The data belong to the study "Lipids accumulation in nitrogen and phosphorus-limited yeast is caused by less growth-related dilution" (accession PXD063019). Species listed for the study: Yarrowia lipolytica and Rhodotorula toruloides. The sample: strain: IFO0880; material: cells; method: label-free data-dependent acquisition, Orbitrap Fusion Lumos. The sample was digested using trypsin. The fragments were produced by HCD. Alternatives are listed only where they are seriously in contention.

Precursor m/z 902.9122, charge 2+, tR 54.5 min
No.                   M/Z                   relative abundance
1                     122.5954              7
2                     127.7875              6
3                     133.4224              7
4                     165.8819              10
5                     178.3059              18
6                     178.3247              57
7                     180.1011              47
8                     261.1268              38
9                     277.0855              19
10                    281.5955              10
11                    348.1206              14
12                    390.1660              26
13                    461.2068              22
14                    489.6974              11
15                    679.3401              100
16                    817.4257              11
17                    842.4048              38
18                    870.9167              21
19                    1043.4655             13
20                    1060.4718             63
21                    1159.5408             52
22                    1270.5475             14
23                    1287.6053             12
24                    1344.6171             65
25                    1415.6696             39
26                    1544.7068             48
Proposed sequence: IM(+15.99)EAGQVW(+31.99)YPNSSFK, probability 90%
Calculated monoisotopic mass: 1803.8138 Da
Precursor neutral mass: 1803.810 Da
Peak identities: 679.34 y6, 842.40 y7, 1060.47 y8, 1159.54 y9, 1287.61 y10, 1344.62 y11, 1415.67 y12, 1544.71 y13, 261.13 b2, 390.17 b3, 461.21 b4, 870.92 p-CH4SO^2, 277.09 int(M(+15.99)E), 348.12 int(M(+15.99)EA)